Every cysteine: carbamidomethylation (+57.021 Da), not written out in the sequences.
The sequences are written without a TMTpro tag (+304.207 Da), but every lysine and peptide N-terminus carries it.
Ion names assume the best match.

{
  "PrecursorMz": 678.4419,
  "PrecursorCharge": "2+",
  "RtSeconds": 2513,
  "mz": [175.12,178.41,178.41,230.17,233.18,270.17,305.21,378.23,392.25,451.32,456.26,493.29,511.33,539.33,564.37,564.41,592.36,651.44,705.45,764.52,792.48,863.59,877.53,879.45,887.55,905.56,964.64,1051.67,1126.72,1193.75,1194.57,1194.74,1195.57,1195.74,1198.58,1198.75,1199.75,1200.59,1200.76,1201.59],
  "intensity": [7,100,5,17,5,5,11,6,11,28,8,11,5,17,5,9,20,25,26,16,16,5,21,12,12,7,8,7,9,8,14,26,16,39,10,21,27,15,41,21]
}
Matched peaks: y1 451.32 | y2 564.41 | y3 651.44 | y4 764.52 | y5 863.59 | y6 964.64 | b1 392.25 | b2 493.29 | b3 592.36 | b4 705.45 | b5 792.48 | b6 905.56 | b6-H2O 887.55 | a3 564.37 | cleaved tag 305.21
Proposed peptide: STVISLK
Probability correct: 85%
Lower-ranked matches: STVLSLK [10%]
The sequence fits with Ile and with Leu.
Modified residues: only the fixed ones
Precursor error: +0.8 ppm
Intensity explained: 31%
Backbone bonds with an ion: 6 of 6
Measured neutral mass: 1354.869 Da
Order not fixed by the main ion series: none

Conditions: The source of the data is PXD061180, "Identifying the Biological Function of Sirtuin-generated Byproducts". Species sampled: Homo sapiens. Sample details: strain: HCT116; material: cell lysate; extract: soluble fraction after 48-58 °C heat gradient; multiplexed treatments: water control, O-acetyl-ADP-ribose, ADP-ribose, nicotinamide, NAD, AMP (1 mM each). Proteins were cut into peptides with trypsin. The mass spectrometer used was Orbitrap Fusion Lumos, with HCD as the fragmentation method.